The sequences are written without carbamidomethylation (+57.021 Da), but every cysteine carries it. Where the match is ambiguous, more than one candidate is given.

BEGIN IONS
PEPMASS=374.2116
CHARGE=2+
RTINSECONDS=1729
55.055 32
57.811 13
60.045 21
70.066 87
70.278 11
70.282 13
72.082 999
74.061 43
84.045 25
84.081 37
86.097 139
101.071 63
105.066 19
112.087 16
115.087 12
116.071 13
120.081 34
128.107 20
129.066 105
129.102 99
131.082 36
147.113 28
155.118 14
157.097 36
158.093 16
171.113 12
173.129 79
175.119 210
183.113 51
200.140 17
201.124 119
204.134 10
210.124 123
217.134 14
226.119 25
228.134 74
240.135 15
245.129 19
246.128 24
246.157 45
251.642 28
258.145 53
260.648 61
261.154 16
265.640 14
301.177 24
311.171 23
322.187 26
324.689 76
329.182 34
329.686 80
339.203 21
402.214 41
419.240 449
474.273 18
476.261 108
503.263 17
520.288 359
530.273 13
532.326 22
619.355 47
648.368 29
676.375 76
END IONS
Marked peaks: 175.12 -> y1 +R | 322.19 -> y2 +F | 419.24 -> y3 +P | 520.29 -> y4 +T | 260.65 -> y4++ | 619.36 -> y5 +V | 676.38 -> y6 +G | 129.07 -> b2 +AG | 228.13 -> b3 +V | 329.18 -> b4 +T | 158.09 -> y1-NH3 | 402.21 -> y3-NH3 | 503.26 -> y4-NH3 | 251.64 -> y4-H2O++ | 301.18 -> y5-H2O++ | 329.69 -> y6-H2O++ | 210.12 -> b3-H2O | 311.17 -> b4-H2O | 101.07 -> a2 | 200.14 -> a3 | 129.10 -> internal-GV-CO | 157.10 -> internal-GV | 173.13 -> internal-VT-CO | 183.11 -> internal-VT-H2O | 201.12 -> internal-VT | 217.13 -> internal-PF-CO | 240.14 -> internal-GVT-H2O | 245.13 -> internal-PF | 258.15 -> internal-GVT | 70.07 -> P immonium | 72.08 -> V immonium | 74.06 -> T immonium | 112.09 -> R-NH3 immonium | 120.08 -> F immonium
Proposed peptide: AGVTPFR
Confidence: high
Mods: none
Calculated mass: 746.4075 Da
Precursor mass error: +1.5 ppm
Matched intensity: 80%
Bonds covered: 6 of 6
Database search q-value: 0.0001
Neutral mass: 746.409 Da

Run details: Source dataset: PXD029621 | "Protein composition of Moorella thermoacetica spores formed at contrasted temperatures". In terms of species, the sample is from Moorella thermoacetica ATCC 39073. Sample details: strain: ATCC 39073; material: spores; treatment: sporulation at 55 °C; medium: meat liver agar; extract: total spore protein extract. Digestion: trypsin. Run on Exactive Plus, fragmented with HCD.